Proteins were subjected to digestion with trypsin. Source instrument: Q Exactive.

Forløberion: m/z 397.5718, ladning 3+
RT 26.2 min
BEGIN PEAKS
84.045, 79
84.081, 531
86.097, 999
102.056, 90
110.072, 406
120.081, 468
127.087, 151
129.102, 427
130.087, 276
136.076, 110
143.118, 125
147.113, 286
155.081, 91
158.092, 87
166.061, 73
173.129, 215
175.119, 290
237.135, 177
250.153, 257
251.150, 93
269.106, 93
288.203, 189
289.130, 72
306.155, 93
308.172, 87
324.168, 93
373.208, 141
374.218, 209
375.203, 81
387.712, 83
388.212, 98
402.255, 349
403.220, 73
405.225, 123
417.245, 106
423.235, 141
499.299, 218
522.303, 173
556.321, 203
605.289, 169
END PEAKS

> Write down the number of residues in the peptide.
Residues: 12.

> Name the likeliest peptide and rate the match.
VHSVVLGPGLGR
Certainty: 99%
Alternative assignments: n/a

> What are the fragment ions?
{"86.097": "L/I immonium", "110.072": "H immonium", "175.119": "y1", "250.153": "y5^2", "499.299": "y5", "556.321": "y6", "237.135": "b2", "522.303": "b5", "127.087": "internal-GP-28", "423.235": "b4", "405.225": "b4-18", "324.168": "b3", "306.155": "b3-18", "155.081": "internal-GP", "158.092": "y1-17"}

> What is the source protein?
ATP-dependent (S)-NAD(P)H-hydrate dehydratase (M514_20730, A0A085NCB4), residues 147 to 158 (shared; other genes: 1).